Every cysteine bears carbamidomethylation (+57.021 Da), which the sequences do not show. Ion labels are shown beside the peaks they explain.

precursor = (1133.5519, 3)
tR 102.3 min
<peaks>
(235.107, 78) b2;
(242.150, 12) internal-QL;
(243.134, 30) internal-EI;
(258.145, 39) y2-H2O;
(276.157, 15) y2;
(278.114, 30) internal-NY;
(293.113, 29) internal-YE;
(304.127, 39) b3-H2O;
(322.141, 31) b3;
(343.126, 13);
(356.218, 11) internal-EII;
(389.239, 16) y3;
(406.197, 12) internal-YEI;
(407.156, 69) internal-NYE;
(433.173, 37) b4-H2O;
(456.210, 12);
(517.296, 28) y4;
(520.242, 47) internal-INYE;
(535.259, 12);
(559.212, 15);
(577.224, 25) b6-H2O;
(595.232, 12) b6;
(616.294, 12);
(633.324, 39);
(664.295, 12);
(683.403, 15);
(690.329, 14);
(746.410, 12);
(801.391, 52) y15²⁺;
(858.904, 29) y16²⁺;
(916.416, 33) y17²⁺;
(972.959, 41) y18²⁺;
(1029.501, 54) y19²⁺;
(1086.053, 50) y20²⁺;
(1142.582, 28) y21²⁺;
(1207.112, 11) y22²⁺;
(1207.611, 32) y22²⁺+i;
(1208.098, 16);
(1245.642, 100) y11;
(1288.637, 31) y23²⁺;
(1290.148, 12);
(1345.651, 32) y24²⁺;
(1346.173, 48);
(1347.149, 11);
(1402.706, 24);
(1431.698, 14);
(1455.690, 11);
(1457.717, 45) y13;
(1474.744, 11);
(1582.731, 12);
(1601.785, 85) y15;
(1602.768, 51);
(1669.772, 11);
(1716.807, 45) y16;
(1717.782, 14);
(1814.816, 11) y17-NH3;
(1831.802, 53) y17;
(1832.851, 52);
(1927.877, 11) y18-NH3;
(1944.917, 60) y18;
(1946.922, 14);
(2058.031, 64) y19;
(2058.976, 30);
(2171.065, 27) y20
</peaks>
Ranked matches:
1) SFSESGINYEIIIIDDGSPDGTRDVAEQLEK picked at isotope +1 | likely
2) SFSESGIN(deam)YEIIIIDDGSPDGTRDVAEQLEK | long shot
The extra dalton could be deamidation or an isotope peak.
Observed mass: 3397.634 Da (M+1 peak)

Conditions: Sample source (organism): Homo sapiens. Proteins were cut into peptides with trypsin. Fragmentation by HCD; spectra measured on Q Exactive.